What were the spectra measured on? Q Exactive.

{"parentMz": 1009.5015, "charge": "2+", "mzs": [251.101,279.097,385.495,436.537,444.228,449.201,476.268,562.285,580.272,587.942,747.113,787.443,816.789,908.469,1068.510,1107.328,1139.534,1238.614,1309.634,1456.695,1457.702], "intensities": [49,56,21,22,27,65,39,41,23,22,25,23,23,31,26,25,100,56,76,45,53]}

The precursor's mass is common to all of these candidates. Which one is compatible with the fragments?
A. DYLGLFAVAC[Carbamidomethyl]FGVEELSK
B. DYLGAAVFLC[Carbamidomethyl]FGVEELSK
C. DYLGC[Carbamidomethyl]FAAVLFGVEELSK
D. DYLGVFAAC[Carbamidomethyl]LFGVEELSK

Result: A, DYLGLFAVAC[Carbamidomethyl]FGVEELSK.

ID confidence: 99%
Annotation:
| m/z | ion |
|---|---|
| 251.101 | a2+ |
| 279.097 | b2+ |
| 449.201 | b4+ |
| 476.268 | y4+ |
| 562.285 | b5+ |
| 908.469 | y8+ |
| 1068.510 | y9+ |
| 1139.534 | y10+ |
| 1238.614 | y11+ |
| 1309.634 | y12+ |
| 1456.695 | y13+ |
| 1457.702 | y13+ isotope |